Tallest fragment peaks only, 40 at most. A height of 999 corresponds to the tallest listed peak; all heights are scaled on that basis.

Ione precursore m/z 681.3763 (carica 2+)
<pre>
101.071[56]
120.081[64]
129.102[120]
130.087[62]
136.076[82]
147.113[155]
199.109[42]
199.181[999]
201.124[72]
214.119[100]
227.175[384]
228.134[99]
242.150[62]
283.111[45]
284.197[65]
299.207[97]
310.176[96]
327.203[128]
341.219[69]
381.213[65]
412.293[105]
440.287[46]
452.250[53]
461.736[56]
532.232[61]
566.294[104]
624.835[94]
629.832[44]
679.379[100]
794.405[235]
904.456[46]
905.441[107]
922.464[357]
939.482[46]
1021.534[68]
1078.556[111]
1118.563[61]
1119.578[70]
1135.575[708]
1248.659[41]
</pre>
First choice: LLGGVQDLNAAYK
How sure: 99%
Modified residues: none
Elemental formula: C61H100N16O19
Monoisotopic mass: 1360.7351 Da
Share of listed intensity explained: 88%
Bonds covered: 12 of 12
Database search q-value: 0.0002
Observed mass: 1360.738 Da
Residues whose order the peaks leave open: none
Fragment ions: 101.071 [Imm-Q], 129.102 [y1-H2O], 130.087 [y1-NH3], 136.076 [Imm-Y], 147.113 [y1], 199.181 [a2], 214.119 [int GGV], 227.175 [b2], 228.134 [int VQ], 284.197 [b3], 310.176 [y2], 327.203 [int LGGV], 341.219 [b4], 381.213 [y3], 412.293 [a5], 440.287 [b5], 452.250 [y4], 461.736 [y8++], 566.294 [y5], 624.835 [y12++], 679.379 [y6], 794.405 [y7], 904.456 [y8-H2O], 905.441 [y8-NH3], 922.464 [y8], 1021.534 [y9], 1078.556 [y10], 1135.575 [y11], 1248.659 [y12]

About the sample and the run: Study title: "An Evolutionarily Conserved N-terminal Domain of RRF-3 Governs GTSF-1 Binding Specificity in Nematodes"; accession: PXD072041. Species in the dataset: Caenorhabditis briggsae and Pristionchus pacificus. Protease: trypsin. Spectra from Q Exactive Plus, fragmentation method HCD.